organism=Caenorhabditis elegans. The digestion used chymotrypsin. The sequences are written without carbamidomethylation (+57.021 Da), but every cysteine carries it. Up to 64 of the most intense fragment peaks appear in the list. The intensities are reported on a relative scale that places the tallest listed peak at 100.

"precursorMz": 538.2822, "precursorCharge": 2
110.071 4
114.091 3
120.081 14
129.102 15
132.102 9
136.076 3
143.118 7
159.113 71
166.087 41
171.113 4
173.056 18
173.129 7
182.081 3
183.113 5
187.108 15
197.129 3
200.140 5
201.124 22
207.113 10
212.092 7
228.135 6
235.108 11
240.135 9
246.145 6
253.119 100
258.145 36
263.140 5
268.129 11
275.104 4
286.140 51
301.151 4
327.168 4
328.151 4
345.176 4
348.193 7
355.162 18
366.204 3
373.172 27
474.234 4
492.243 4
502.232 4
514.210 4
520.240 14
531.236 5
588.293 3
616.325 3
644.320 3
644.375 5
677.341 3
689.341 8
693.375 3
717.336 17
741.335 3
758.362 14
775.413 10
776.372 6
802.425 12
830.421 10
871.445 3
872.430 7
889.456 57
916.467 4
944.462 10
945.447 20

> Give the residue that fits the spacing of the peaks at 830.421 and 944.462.
Between the peaks lies a gap of 114.041, matching asparagine (N), for which the residue mass is 114.043.

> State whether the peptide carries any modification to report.
Nope.

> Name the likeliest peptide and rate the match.
  SVNMREINL: 0.99

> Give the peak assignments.
y_1-H2O at 114.091, y_1 at 132.102, a_2 at 159.113, b_2 at 187.108, y_2-H2O at 228.135, y_2 at 246.145, b_5-NH3²⁺ at 286.140, b_3 at 301.151, int NMRE at 531.236, b_5 at 588.293, y_5 at 644.375, a_6 at 689.341, b_6 at 717.336, y_6 at 775.413, a_7 at 802.425, b_7 at 830.421, y_7-H2O at 871.445, y_7-NH3 at 872.430, y_7 at 889.456, a_8 at 916.467, b_8 at 944.462

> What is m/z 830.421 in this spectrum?
For m/z 830.421, the assignment is b_7: the first 7 residues (SVNMREI), charge 1+.